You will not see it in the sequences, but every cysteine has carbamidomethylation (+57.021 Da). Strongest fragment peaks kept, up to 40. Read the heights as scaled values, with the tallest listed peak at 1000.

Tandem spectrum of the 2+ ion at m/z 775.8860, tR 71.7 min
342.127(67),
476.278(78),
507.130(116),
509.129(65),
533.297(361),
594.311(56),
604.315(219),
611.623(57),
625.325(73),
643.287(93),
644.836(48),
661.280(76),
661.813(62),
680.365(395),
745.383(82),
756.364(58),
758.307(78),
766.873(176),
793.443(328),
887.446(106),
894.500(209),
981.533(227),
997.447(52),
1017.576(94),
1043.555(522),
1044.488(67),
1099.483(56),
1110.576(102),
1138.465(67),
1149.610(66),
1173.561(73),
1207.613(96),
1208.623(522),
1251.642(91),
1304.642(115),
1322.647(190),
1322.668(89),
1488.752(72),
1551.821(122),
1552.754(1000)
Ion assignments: y4 = 476.28; y5 +G = 533.30; y6 +F = 680.37; y7 +L = 793.44; y8 +T = 894.50; y9 +S = 981.53; y10 +E = 1110.58; y11 +P = 1207.61; y11++ = 604.32; y12 +D = 1322.67; b7 = 758.31; y12-H2O = 1304.64; precursor-H2O++ = 766.87; int. EDP = 342.13
Peptide: VEDPESTLFGSITR, high
Elemental formula: C67H107N17O25
Error: -3.2 ppm
Matched intensity: 40%
Taxon: Bos taurus
Precursor neutral mass: 1549.757 Da
Order not fixed by the main ion series: V1-E2, S11-R14

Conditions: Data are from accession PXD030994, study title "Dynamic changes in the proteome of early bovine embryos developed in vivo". This one is from Bos taurus. Conditions of this sample: strain: Holstein (donor dams); material: pooled embryos; setting: developed in vivo; time: 8-12 cell stage. Proteolytic enzyme: trypsin. The instrument in this experiment was timsTOF Pro.